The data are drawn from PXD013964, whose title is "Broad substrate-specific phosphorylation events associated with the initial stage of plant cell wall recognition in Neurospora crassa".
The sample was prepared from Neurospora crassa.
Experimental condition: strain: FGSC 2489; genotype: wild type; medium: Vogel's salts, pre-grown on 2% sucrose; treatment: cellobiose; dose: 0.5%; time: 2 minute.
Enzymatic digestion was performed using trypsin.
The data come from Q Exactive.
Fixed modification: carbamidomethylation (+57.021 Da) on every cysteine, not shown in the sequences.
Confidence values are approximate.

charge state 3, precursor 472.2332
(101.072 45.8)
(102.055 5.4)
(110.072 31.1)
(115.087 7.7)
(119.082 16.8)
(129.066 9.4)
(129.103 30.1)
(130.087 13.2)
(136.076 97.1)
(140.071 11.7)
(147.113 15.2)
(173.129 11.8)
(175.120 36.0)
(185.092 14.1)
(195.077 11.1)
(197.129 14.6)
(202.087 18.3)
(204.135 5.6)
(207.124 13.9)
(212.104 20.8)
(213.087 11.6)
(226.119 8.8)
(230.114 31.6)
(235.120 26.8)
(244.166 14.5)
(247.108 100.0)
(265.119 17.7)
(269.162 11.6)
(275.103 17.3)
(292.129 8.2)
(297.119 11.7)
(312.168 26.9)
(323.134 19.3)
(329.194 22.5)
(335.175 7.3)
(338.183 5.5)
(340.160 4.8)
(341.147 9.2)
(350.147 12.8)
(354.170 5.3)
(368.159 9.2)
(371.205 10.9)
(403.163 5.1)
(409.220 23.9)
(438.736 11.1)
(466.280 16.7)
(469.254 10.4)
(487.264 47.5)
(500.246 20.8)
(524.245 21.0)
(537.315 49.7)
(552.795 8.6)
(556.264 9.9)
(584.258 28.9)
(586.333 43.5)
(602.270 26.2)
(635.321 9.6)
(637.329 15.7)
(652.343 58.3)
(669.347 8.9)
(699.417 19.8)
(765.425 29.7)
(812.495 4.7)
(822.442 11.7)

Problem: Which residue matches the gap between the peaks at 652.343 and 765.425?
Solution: The difference is 113.082, which corresponds to leucine or isoleucine (L/I), residue mass 113.084.

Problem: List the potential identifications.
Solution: EYQTQIDAYRK
Match confidence: highly likely

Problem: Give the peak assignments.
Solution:
- immonium Q, 101.072
- a1+, 102.055
- y1-H2O+, 129.103
- y1-NH3+, 130.087
- immonium Y, 136.076
- y1+, 147.113
- a2+, 265.119
- y4++, 269.162
- b2-H2O+, 275.103
- b3-H2O+, 403.163
- y7-NH3++, 438.736
- y3+, 466.280
- y4+, 537.315
- y9-H2O++, 552.795
- y5-NH3+, 635.321
- y5+, 652.343
- y6+, 765.425